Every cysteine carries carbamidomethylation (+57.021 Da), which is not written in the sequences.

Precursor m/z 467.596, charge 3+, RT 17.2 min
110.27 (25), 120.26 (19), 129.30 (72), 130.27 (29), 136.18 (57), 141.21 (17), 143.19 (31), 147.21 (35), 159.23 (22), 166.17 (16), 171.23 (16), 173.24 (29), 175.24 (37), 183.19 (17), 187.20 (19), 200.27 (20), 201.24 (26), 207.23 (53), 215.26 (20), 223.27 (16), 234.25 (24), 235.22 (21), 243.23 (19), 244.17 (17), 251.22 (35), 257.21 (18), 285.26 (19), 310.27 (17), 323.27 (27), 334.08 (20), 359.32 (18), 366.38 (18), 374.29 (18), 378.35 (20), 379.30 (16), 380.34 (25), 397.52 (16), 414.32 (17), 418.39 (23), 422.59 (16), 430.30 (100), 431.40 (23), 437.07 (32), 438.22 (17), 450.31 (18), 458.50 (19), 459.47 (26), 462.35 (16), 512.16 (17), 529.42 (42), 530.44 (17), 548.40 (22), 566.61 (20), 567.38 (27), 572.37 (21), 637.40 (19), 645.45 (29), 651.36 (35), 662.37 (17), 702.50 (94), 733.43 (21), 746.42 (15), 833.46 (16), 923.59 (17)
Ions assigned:
mz,ion
175.24,y1
359.32,y3
430.30,y4
529.42,y5
334.08,y6(2+)
923.59,y9
462.35,y9(2+)
512.16,y10(2+)
251.22,b2
437.07,b8(2+)
223.27,a2 or y6(3+)
110.27,imm. H
431.40,y4+i
530.44,y5+i
Putative peptide: LHQVEAGHVAALR
ID confidence: very strong
Elemental formula: C61H101N21O17; Intensity explained: 25%; Measured neutral mass: 1399.766 Da

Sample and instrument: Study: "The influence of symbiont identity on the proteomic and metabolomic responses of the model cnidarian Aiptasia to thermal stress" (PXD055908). The sample under study is from Exaiptasia diaphana. Sample details: material: host tissue fraction (symbionts removed). Cleavage enzyme: trypsin. The instrument in this experiment was Orbitrap Fusion Lumos; ions were fragmented by HCD. Fragment tolerance: 0.5 m/z.